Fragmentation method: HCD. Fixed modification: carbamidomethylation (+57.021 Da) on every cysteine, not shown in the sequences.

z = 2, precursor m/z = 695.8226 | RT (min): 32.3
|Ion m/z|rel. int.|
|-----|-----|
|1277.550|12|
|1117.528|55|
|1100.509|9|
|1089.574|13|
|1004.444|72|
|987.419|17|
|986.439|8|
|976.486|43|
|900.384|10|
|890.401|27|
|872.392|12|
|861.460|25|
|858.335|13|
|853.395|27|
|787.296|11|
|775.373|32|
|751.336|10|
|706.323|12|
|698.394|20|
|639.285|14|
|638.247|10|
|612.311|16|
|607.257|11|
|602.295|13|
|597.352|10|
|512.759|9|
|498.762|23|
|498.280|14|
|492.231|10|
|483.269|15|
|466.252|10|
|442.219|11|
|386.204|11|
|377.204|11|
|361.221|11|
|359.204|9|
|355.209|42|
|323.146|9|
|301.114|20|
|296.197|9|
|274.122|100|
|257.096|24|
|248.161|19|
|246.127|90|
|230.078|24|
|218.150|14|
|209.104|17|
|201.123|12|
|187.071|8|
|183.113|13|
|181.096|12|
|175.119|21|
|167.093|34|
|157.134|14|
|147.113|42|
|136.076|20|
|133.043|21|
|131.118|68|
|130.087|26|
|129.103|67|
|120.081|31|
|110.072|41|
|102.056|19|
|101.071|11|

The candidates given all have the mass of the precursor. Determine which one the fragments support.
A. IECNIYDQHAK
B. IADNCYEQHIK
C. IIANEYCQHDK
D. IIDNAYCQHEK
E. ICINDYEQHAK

Final answer: E, ICINDYEQHAK. Matched b and y ions by option: 6 for A, 3 for B, 3 for C, 3 for D and 12 for E.

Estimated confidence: firm, 99%
Labelled peaks:
  101.071 imm. Q
  102.056 imm. E
  110.072 imm. H
  129.103 y1-H2O
  130.087 y1-NH3
  133.043 imm. C(cam)
  136.076 imm. Y
  147.113 y1
  201.123 y2-NH3
  209.104 internal HA
  218.150 y2
  230.078 internal ND
  246.127 a2
  274.122 b2
  355.209 y3
  483.269 y4
  612.311 y5
  639.285 y10^2
  775.373 y6
  872.392 y7-H2O
  890.401 y7
  986.439 y8-H2O
  987.419 y8-NH3
  1004.444 y8
  1100.509 y9-NH3
  1117.528 y9
  1277.550 y10